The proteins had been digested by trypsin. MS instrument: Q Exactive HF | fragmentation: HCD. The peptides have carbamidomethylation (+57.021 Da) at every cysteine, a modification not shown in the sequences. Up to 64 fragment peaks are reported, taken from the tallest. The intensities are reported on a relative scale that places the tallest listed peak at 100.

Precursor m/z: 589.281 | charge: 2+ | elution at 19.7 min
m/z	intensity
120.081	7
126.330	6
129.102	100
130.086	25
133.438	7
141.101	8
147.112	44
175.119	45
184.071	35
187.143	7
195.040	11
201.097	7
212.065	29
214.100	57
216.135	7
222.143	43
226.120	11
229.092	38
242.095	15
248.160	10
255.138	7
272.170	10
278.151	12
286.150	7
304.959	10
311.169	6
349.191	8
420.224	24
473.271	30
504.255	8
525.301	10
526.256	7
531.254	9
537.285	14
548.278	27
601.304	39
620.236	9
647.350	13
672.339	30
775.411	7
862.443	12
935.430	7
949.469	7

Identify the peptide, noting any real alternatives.
#1 NNSSQVQAAMK: 0.99

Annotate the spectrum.
147.112 (y1); 278.151 (y2); 349.191 (y3); 420.224 (y4); 548.278 (y5); 647.350 (y6); 775.411 (y7); 862.443 (y8); 949.469 (y9); 229.092 (b2); 129.102 (y1-H2O); 130.086 (y1-NH3); 531.254 (y5-NH3); 212.065 (b2-NH3); 201.097 (a2)